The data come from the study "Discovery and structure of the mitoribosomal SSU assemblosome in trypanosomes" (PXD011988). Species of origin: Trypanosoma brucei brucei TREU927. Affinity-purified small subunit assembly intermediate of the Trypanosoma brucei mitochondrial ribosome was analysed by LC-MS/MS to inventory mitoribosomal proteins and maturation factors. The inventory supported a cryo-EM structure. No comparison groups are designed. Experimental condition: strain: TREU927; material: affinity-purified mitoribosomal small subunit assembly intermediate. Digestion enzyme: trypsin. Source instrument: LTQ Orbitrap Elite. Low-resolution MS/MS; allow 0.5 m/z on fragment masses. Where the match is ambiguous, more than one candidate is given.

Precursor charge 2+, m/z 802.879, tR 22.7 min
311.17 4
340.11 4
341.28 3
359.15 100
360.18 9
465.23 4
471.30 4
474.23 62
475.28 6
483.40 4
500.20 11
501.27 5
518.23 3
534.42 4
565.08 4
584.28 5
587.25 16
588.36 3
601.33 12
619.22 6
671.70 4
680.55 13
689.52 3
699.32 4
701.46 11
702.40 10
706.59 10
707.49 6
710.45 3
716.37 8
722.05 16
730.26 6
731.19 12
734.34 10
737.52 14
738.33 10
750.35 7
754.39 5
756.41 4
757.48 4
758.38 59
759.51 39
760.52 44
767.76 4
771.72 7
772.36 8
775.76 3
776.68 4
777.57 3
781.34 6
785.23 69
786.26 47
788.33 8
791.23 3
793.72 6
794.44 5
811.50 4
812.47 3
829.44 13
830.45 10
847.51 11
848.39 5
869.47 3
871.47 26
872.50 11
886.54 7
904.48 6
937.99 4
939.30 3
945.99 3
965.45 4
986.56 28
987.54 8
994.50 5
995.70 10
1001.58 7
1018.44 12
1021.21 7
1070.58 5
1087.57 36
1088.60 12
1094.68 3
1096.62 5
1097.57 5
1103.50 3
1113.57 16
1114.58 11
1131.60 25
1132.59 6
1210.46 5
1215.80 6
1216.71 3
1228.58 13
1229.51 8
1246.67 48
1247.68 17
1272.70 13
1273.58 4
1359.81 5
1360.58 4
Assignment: SGTSGQTDLGNLDPSR
Estimated confidence: confident, 99%
Modifications: none
Formula: C63H105N21O28
Calculated mass: 1603.7438 Da
Intensity explained: 57%
Backbone bonds with an ion: 11 of 15
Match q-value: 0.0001
Protein: GTP-binding protein, putative (Tb09.211.0810, Q38E75)
Protein positions: 307-322
Organism: Trypanosoma brucei
Assigned peaks: 359.15 is y3 | 474.23 is y4 | 587.25 is y5 | 701.46 is y6 | 758.38 is y7 | 871.47 is y8 | 986.56 is y9 | 1087.57 is y10 | 1272.70 is y12 | 680.55 is y13++ | 731.19 is y14++ | 518.23 is b6 | 619.22 is b7 | 734.34 is b8 | 847.51 is b9 | 904.48 is b10 | 1018.44 is b11 | 1131.60 is b12 | 1246.67 is b13 | 1070.58 is y10-NH3 | 722.05 is y14-H2O++ | 500.20 is b6-H2O | 601.33 is b7-H2O | 716.37 is b8-H2O | 829.44 is b9-H2O | 886.54 is b10-H2O | 1113.57 is b12-H2O | 1228.58 is b13-H2O | 360.18 is y3 isotope | 475.28 is y4 isotope | 588.36 is y5 isotope | 848.39 is b9 isotope | 872.50 is y8 isotope | 987.54 is y9 isotope | 1088.60 is y10 isotope | 1132.59 is b12 isotope | 1247.68 is b13 isotope | 1273.58 is y12 isotope